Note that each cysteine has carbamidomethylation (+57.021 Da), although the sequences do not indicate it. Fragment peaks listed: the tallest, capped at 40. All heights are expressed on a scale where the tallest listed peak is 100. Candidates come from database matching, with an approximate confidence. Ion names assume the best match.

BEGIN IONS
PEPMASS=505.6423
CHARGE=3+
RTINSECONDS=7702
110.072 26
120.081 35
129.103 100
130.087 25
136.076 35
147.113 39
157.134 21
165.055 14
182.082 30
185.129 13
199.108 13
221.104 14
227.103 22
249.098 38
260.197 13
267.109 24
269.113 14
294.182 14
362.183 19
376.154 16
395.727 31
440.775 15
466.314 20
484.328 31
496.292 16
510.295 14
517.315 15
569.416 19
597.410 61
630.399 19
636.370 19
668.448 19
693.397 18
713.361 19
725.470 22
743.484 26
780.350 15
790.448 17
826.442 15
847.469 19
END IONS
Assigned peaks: 120.081 (Imm-F) | 129.103 (y1-H2O) | 130.087 (y1-NH3) | 147.113 (y1) | 294.182 (y2) | 395.727 (y7^2+) | 466.314 (b4-H2O) | 484.328 (b4) | 569.416 (a5) | 597.410 (b5) | 668.448 (b6) | 693.397 (y6) | 725.470 (b7) | 790.448 (y7) | 847.469 (y8)
Best match: RIITLAGPTNAIFK
How sure: 0.99
Formula: C70H119N19O18
Theoretical neutral mass: 1513.8980 Da
Intensity explained: 49%
Protein's organism: Homo sapiens
Order not fixed by the main ion series: R1-T4, T9-I12

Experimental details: This one is from Homo sapiens. Sample conditions: material: glioblastoma cell line cells. The technique used to fragment the peptides was HCD.